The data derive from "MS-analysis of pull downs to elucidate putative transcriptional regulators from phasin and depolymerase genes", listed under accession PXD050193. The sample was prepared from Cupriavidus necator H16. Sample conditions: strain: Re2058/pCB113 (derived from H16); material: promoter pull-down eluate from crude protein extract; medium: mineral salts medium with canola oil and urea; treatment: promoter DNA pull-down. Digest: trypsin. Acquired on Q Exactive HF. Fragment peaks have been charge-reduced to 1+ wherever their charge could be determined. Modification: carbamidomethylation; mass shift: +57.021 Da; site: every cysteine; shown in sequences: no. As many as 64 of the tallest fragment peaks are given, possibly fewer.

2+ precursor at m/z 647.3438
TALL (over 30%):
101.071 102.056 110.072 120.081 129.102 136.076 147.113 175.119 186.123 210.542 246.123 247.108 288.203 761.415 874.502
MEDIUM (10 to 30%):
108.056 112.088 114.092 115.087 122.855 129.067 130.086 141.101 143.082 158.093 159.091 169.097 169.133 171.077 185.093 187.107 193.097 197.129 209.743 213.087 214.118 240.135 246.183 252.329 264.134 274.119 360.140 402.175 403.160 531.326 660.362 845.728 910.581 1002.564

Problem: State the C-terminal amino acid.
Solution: The residue is arginine (R).

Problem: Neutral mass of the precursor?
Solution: 1292.673 Da, which is the difference m/z − 1.00728 multiplied by 2.

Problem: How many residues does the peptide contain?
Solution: 11 residues in total.

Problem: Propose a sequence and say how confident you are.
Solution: QYQLTEGVISR 99%

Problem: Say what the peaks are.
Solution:
mz,ion
175.12,y(1)
531.33,y(5)
660.36,y(6)
761.42,y(7)
874.50,y(8)
1002.56,y(9)
158.09,y(1)-NH3
274.12,b(2)-H2O
402.18,b(3)-H2O
403.16,b(3)-NH3
101.07,a(1)
264.13,a(2)
102.06,imm E
112.09,imm R-NH3
136.08,imm Y

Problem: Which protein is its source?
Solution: DNA gyrase subunit B (gyrB, Q0KFR6), residues 613 to 623.

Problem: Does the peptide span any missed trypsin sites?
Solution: No.

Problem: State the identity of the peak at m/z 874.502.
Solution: Identity of m/z 874.502: y(8) - the last 8 residues (LTEGVISR), charge 1+.

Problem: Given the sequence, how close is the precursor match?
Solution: By calculation the m/z is 647.3435, which means an error of +0.4 ppm.